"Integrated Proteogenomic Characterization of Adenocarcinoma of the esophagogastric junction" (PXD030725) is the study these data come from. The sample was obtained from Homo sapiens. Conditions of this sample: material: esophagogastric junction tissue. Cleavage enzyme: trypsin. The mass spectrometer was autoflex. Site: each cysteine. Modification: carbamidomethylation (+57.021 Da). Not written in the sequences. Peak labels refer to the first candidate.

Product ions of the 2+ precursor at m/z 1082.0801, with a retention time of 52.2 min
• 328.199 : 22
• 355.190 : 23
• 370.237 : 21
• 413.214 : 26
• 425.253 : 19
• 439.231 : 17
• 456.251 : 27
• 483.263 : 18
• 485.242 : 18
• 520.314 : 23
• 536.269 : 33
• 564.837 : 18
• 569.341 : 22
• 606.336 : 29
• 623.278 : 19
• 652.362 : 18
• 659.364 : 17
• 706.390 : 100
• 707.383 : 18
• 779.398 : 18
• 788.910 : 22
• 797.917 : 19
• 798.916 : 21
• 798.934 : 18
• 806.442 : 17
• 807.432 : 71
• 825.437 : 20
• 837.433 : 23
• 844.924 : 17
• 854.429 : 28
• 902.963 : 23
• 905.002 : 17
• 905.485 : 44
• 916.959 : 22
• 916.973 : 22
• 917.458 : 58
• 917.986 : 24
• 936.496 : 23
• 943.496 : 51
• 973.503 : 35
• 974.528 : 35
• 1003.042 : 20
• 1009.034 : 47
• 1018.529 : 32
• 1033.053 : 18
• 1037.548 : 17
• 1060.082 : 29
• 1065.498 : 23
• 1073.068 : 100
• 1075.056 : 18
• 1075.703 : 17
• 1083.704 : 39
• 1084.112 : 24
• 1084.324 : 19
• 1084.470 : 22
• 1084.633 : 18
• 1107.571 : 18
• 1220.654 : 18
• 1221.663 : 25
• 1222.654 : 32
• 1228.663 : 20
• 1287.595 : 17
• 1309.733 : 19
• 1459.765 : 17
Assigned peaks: y6+ (659.364), y7+ (806.442), y8+ (943.496), y11+ (1228.663), y14++ (797.917), y16++ (905.002), y18++ (1003.042), b5+ (456.251), b7+ (706.390), b8+ (807.432), b11+ (1107.571), b12+ (1220.654), b17++ (916.973), b18++ (973.503), b19++ (1009.034), y11-NH3++ (606.336), y14-H2O++ (788.910), b10-H2O+ (1018.529), b15-H2O++ (779.398), prec-H2O++ (1073.068), b12+ M+1 (1221.663)
Peptide: TGPVTLHTQTAIHFAEQIAK [very strong]
Calculated monoisotopic mass: 2162.1484 Da
Error: -1.3 ppm
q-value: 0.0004
Source protein: RNA 3'-terminal phosphate cyclase (RTCA, O00442)
Organism: Homo sapiens
Measured neutral mass: 2162.146 Da
Order not fixed by the main ion series: T1-G2, P3-V4, T10-A11, A15-Q17